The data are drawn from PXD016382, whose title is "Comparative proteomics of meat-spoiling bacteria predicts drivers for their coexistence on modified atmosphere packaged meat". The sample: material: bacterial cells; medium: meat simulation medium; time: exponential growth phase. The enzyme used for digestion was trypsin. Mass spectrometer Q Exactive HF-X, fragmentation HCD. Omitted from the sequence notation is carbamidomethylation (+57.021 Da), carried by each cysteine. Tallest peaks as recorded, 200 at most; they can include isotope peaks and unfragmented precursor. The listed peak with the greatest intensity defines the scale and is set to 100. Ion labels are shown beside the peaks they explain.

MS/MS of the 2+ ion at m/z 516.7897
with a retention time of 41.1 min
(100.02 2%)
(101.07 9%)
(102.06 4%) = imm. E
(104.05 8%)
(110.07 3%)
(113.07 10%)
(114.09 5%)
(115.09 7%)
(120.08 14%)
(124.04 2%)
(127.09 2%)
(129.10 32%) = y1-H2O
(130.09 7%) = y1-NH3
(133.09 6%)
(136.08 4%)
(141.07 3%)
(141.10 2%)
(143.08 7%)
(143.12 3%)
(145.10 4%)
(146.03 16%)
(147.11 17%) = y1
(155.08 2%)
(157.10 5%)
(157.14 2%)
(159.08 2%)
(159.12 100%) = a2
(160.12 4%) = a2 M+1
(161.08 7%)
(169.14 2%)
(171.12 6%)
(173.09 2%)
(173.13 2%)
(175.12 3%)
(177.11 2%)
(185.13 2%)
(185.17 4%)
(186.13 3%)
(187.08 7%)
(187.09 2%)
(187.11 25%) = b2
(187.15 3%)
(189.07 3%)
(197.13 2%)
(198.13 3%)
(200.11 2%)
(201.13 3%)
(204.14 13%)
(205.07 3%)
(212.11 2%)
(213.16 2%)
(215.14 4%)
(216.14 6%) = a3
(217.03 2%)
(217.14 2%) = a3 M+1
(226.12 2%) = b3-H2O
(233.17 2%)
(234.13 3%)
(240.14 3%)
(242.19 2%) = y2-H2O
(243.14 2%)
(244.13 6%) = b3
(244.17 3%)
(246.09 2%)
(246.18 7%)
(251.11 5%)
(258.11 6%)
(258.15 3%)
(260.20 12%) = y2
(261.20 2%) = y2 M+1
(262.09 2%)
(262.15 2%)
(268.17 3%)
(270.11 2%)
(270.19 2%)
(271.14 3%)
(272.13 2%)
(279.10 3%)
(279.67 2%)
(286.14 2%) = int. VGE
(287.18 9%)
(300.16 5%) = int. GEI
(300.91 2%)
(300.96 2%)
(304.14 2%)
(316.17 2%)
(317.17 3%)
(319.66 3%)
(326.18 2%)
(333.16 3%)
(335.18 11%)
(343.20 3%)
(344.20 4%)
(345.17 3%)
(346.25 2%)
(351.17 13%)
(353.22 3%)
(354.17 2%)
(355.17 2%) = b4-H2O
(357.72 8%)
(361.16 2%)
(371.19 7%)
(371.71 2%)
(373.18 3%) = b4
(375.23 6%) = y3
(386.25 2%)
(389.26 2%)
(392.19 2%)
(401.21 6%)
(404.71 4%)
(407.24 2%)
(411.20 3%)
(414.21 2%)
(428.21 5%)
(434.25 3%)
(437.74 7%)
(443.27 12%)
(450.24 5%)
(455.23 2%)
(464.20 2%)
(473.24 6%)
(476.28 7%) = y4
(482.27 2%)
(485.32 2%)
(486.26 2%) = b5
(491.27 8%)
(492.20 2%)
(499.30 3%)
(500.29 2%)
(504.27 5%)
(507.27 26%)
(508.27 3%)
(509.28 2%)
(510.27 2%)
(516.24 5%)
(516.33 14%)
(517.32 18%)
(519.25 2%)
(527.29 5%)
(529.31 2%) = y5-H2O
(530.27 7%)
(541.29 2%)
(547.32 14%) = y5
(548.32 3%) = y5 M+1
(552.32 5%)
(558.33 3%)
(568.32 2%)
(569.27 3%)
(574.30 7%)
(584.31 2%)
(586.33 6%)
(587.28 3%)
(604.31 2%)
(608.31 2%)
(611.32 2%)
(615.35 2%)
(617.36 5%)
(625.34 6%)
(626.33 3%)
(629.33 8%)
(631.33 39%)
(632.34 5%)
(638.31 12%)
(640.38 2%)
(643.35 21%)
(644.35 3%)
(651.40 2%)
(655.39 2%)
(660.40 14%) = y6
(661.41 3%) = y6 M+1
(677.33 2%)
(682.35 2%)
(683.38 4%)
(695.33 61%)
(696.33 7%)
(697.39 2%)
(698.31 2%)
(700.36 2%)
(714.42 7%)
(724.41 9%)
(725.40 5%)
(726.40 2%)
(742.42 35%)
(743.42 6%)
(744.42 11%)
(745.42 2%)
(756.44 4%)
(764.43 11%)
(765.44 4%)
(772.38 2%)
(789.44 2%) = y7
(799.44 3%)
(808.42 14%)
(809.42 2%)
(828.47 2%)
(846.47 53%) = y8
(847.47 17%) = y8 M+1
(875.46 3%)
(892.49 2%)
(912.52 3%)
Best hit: SVGEIATDLK
ID confidence: confident, 99%
PTMs: none
Calculated monoisotopic mass: 1031.5499 Da
Error: +14.5 ppm
Matched intensity: 29%
Backbone bonds with an ion: 8 of 9
Apparently also in the isolation window: SKQEIGVIGM[Oxidation]GVMGK (3+), giving y2 204.14, y3 335.18, b3 344.20, y4 434.25, b4 473.24, y5 491.27, b5 586.33, y6 638.31, b6 643.35, y7 695.33, b7 742.42, y8 808.42, b9 912.52